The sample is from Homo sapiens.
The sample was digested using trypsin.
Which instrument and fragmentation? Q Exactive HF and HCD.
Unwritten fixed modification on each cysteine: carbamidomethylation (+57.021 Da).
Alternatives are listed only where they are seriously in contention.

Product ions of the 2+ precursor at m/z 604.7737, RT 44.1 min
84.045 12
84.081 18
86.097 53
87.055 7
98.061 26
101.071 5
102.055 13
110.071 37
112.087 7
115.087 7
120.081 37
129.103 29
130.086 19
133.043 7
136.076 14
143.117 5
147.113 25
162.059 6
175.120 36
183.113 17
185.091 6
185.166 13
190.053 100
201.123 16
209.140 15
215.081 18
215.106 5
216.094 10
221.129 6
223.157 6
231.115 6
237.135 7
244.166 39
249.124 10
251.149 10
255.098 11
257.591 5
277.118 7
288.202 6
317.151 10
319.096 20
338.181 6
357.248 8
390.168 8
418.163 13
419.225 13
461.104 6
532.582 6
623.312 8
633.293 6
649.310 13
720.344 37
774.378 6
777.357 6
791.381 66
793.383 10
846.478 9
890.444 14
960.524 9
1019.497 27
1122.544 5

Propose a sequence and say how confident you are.
1. [+42.0106]-M[+15.9949]EVAANCSLR (99%)

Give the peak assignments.
immonium E-H2O at 84.045, immonium L/I at 86.097, immonium N at 87.055, immonium E at 102.055, immonium R-NH3 at 112.087, immonium C(cam) at 133.043, a1 at 162.059, y1 at 175.120, SL-H2O internal at 183.113, b1 at 190.053, SL internal at 201.123, b2-CH4SO at 255.098, y2 at 288.202, b2 at 319.096, a3 at 390.168, b3 at 418.163, y5 at 649.310, y6 at 720.344, y7 at 791.381, y8 at 890.444, y9 at 1019.497